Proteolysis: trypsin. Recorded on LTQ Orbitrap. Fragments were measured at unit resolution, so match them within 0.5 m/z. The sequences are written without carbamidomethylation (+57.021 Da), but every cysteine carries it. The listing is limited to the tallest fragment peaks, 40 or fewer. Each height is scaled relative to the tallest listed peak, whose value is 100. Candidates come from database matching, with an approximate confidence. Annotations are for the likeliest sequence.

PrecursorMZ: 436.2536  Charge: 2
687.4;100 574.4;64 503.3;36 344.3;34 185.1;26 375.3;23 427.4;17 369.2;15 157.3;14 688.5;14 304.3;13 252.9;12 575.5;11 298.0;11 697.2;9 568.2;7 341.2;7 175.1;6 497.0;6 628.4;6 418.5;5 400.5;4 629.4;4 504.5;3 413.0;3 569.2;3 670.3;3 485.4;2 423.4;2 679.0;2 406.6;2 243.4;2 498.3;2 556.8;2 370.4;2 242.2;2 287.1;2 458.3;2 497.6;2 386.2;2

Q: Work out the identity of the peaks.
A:
mz,ion
175.1,y1
304.3,y2
375.3,y3
503.3,y4
574.4,y5
687.4,y6
344.3,y6 2+
185.1,b2
298.0,b3
369.2,b4
568.2,b6
697.2,b7
485.4,y4-H2O
670.3,y6-NH3
157.3,a2
341.2,a4
427.4,parent-H2O 2+
370.4,b4 isotope
504.5,y4 isotope
569.2,b6 isotope
575.5,y5 isotope
688.5,y6 isotope

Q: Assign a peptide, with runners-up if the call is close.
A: ALLAQAER (confident)

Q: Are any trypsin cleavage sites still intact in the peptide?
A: None were missed.

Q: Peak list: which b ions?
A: b2, b3, b4, b6 and b7.